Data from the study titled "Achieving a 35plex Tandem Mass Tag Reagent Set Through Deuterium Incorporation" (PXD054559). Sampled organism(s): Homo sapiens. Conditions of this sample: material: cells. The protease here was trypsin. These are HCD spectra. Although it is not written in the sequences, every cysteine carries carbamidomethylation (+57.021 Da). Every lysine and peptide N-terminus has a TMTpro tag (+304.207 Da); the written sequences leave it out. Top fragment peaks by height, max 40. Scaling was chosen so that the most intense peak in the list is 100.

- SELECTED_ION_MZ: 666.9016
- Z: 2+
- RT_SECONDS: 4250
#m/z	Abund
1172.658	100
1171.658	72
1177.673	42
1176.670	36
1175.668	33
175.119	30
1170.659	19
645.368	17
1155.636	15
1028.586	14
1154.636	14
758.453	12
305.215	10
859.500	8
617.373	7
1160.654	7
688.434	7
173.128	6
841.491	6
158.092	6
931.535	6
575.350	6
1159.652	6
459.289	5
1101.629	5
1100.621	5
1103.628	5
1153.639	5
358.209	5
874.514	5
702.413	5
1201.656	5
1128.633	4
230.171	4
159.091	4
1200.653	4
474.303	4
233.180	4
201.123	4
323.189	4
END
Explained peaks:
* 175.119 = y1
* 474.303 = y4
* 575.350 = y5
* 688.434 = y6
* 874.514 = y7
* 931.535 = y8
* 459.289 = b2
* 645.368 = b3
* 758.453 = b4
* 859.500 = b5
* 158.092 = y1-NH3
* 358.209 = y3-NH3
* 841.491 = b5-H2O
* 617.373 = a3
* 159.091 = immonium W
* 305.215 = cleaved tag
Assignment: PGWLTVSLR [confident, 99%]
Modifications: only the fixed ones
Elemental formula: C56[13C]7H102N14[15N]2O15
Mass error: +0.0 ppm
Intensity explained: 25%
Cleavages seen: 6 of 8
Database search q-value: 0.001
Protein: Delta(24)-sterol reductase (DHCR24, Q15392)
Protein's organism: Homo sapiens
Measured neutral mass: 1331.789 Da